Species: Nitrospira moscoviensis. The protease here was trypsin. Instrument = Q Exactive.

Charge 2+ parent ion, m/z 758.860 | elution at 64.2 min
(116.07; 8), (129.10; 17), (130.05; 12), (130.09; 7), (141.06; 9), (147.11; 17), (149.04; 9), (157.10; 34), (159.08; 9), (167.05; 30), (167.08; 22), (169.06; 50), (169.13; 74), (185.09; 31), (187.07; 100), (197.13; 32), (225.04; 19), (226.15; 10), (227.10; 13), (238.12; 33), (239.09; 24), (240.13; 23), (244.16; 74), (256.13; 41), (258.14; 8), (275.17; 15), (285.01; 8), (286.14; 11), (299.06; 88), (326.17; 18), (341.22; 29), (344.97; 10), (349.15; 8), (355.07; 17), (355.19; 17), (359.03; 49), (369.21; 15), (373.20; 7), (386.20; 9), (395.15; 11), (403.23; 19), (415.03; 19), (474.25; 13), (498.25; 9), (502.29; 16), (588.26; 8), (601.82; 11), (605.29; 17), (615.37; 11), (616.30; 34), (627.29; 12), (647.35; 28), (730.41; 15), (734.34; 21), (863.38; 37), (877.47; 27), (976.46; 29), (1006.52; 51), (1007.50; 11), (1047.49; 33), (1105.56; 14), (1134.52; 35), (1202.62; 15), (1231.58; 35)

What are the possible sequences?
EGVPSAIEEMTEPK
P(correct): 0.99

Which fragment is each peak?
129.10 [y1-H2O]; 130.09 [y1-NH3]; 147.11 [y1]; 159.08 [a2]; 169.06 [b2-H2O]; 187.07 [b2]; 226.15 [y2-H2O]; 238.12 [PSA-H2O internal]; 244.16 [y2]; 256.13 [PSA internal]; 258.14 [a3]; 286.14 [b3]; 355.19 [y3-H2O]; 369.21 [PSAI internal]; 373.20 [y3]; 474.25 [y4]; 498.25 [PSAIE internal]; 588.26 [y5-NH3]; 605.29 [y5]; 616.30 [y11^2+]; 627.29 [PSAIEE internal]; 734.34 [y6]; 863.38 [y7]; 976.46 [y8]; 1047.49 [y9]; 1134.52 [y10]; 1231.58 [y11]
Probably co-isolated: EGEPVEFDIVQGAK, charge 2, m/z 759.37; its peaks: 275.17 [y3]; 403.23 [y4]; 502.29 [y5]; 615.37 [y6]; 877.47 [y8]; 1006.52 [y9]; 1202.62 [y11]